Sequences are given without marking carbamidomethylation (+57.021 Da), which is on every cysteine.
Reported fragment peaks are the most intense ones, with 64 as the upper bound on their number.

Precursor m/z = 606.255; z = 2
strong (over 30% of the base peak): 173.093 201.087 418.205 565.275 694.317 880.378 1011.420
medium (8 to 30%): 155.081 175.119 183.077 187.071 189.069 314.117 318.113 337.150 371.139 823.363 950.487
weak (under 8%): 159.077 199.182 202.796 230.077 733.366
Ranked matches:
#1 EAMGEEFGGER (confident, 99%)
Molecular formula: C49H74N14O20S
Intensity explained: 91%
Bonds covered: 7 of 10
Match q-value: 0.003
Precursor neutral mass: 1210.495 Da
Order taken from the database: E1-A2, G8-E10
Explained peaks:
ion	m/z
internal-GE-CO	159.077
a2	173.093
y1	175.119
b2-H2O	183.077
internal-GE	187.071
internal-MG	189.069
b2	201.087
b3-H2O	314.117
internal-MGE	318.113
b4-H2O	371.139
y4	418.205
y5	565.275
y6	694.317
y7	823.363
y8	880.378
y9	1011.420

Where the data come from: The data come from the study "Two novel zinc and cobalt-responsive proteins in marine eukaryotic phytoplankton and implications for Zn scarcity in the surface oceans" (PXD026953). Conditions of this sample: organism: Thalassiosira pseudonana; strain: CCMP1335; material: whole cells; treatment: cobalt added (no zinc); time: log phase; medium: EDTA-buffered trace metal seawater medium. The digest was prepared with trypsin. The instrument used was Q Exactive.